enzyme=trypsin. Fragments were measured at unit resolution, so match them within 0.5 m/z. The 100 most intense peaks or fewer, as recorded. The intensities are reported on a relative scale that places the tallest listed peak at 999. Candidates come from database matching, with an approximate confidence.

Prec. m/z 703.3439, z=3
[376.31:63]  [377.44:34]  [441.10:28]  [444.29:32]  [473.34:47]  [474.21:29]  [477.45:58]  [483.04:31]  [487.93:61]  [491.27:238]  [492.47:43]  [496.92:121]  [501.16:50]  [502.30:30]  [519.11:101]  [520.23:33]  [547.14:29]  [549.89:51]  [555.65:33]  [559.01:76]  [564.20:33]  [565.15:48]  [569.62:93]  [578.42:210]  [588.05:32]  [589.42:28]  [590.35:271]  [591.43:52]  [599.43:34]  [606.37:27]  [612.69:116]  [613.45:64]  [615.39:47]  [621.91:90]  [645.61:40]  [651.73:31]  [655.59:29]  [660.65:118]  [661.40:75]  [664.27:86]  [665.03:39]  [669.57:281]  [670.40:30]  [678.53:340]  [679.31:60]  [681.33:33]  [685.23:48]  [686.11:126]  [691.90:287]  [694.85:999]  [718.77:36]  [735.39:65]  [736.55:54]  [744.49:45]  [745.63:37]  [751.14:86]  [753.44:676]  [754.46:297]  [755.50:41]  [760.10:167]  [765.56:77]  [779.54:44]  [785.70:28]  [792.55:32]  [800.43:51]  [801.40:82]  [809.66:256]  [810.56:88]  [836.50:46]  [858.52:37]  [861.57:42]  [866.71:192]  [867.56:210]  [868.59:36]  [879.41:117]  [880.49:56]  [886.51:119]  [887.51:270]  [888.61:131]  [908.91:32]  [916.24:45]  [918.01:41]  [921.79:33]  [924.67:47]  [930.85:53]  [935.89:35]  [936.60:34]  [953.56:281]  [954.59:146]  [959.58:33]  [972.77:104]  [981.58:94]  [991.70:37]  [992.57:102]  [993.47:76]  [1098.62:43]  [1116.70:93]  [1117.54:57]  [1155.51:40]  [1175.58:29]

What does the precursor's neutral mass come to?
The neutral mass is 2107.010 Da, from (m/z − 1.00728) × 3.

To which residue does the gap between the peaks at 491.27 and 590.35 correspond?
The interval measures 99.08 and matches valine (V), residue mass 99.07.

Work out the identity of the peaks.
- 376.31: y3+ +TQK
- 491.27: y4+ +D
- 590.35: y5+ +V
- 753.44: y6+ +Y
- 953.56: y8+ +SL
- 1116.70: y9+ +Y
- 879.41: b8+
- 992.57: b9+ +L
- 496.92: b9++
- 1155.51: b10+ +Y
- 578.42: b10++
- 621.91: b11++ +S
- 678.53: b12++ +L
- 760.10: b13++ +Y
- 809.66: b14++ +V
- 981.58: b17++ +DTQ
- 735.39: y6-H2O+
- 669.57: b12-H2O++
- 751.14: b13-H2O++
- 492.47: y4+ M+1
- 591.43: y5+ M+1
- 754.46: y6+ M+1
- 880.49: b8+ M+1
- 954.59: y8+ M+1
- 993.47: b9+ M+1
- 1117.54: y9+ M+1

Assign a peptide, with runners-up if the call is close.
TFKDSDGQLYSLYVDTQK
Probability correct: 0.99

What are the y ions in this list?
y3, y4, y5, y6, y8 and y9.

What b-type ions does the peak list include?
b8, b9, b10, b11, b12, b13, b14 and b17.